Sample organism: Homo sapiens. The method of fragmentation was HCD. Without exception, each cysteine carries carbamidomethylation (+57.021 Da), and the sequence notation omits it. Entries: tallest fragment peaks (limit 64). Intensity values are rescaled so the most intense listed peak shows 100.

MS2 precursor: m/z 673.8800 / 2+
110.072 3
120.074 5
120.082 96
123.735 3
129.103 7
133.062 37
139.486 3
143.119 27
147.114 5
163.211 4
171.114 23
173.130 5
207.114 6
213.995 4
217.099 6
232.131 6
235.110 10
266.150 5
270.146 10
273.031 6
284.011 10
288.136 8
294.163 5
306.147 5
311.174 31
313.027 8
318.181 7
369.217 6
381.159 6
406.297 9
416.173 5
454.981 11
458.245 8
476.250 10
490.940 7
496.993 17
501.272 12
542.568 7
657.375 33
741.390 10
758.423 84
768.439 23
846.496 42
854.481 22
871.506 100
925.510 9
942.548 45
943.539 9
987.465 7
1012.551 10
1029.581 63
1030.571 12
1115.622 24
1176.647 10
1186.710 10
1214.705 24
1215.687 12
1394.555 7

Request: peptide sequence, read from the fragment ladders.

For precursor m/z 673.8800 and charge 2+: neutral mass 1345.745 Da.

y series (read from the C-terminus; start 19.018, water plus a proton):
y1 133.062: +114.044 = N
y2 232.131: +99.069 = V
y? 501.272: +269.141 = a stretch that the mass alone does not identify
y? 657.375: +156.103 = R
y? 758.423: +101.048 = T
y? 871.506: +113.083 = L/I
y? 942.548: +71.042 = A
y? 1029.581: +87.033 = S
y? 1176.647: +147.066 = F
Taking the last y ion from MH+ leaves 170.11 = a gap, perhaps A + V, or G + L/I

b series, read from the N-terminus, starting from a proton (1.007):
b2 171.114: +170.107 = a gap, perhaps A + V, or G + L/I
b3 318.181: +147.067 = F
b5 476.250: +158.069 = a gap, perhaps A + S, or G + T
b? 846.496: +370.246 = a stretch that the mass alone does not identify
b? 943.539: +97.043 = P
b? 1115.622: +172.083 = a gap, perhaps A + T
b? 1214.705: +99.083 = V
Delta (MH+ - H2O - last b): 114.04 = N

Putting the steps together: {170.107}FSALTRP{172.083}VN. This is not a full sequence. Each L may be isoleucine.

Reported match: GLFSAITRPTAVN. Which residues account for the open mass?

170.107 Da is GL, whose residues add up to 170.106.
172.083 Da is TA, whose residues add up to 172.085.
The peptide's calculated mass is 1345.735 Da.

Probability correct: 99%
Peak annotations: 871.506 [y8+]; 120.082 [imm(F)]; 758.423 [y7+]; 1029.581 [y10+]; 942.548 [y9+]; 846.496 [b8+]; 133.062 [y1+]; 657.375 [y6+]; 143.119 [a2+]; 1115.622 [b11+]; 1214.705 [b12+]; 171.114 [b2+]; 854.481 [y8-NH3+]; 501.272 [y5+]; 235.110 [internal FS]; 741.390 [y7-NH3+]; 1186.710 [a12+]; 476.250 [b5+]; 1012.551 [y10-NH3+]; 1176.647 [y11+]; 270.146 [internal PTA]; 943.539 [b9+]; 925.510 [y9-NH3+]; 288.136 [internal FSA-H2O]; 458.245 [b5-H2O+]; 318.181 [b3+]; 232.131 [y2+]; 217.099 [internal FS-H2O]; 207.114 [internal FS-CO]; 369.217 [internal PTAV]; 306.147 [internal FSA]